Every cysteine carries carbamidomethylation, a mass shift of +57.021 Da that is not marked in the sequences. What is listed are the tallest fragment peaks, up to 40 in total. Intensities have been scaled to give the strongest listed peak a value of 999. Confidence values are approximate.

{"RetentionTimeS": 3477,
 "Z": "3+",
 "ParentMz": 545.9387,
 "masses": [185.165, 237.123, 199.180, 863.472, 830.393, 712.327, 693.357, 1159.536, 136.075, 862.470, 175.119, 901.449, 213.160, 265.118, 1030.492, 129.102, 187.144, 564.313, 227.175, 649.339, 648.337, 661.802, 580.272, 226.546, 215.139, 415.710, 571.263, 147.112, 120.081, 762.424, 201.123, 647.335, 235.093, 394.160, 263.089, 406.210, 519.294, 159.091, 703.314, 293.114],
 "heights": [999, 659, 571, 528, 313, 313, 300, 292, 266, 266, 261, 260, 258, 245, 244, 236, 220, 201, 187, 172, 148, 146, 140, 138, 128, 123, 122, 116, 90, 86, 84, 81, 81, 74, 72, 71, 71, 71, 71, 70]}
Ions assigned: 175.119 = y1 +R; 564.313 = y4 +FIE; 693.357 = y5 +E; 415.710 = y6 2+ +H; 901.449 = y7 +A; 1030.492 = y8 +E; 1159.536 = y9 +E; 580.272 = y9 2+; 661.802 = y10 2+ +Y; 712.327 = y11 2+ +T; 213.160 = b2 +LV; 571.263 = y9-H2O 2+; 185.165 = a2; 201.123 = internal VT; 237.123 = internal TY-CO; 265.118 = internal TY; 293.114 = internal YE; 394.160 = internal TYE; 120.081 = imm(F); 136.075 = imm(Y)
Matches:
- LVTYEEAHEFIER: 99%
Mods: none
Chemical formula: C74H110N18O24
Theoretical neutral mass: 1634.7940 Da
Error: +0.1 ppm
Explained intensity: 59%
From protein: Hydrogenase, Fe-only (Ferpe_0862, H9UBT3)
Organism: Fervidobacterium pennivorans

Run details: Organism(s): Fervidobacterium pennivorans DSM 9078. The sample: strain: DSM 9078; genome: CP003260. Digested with trypsin. The data come from Orbitrap Exploris 480.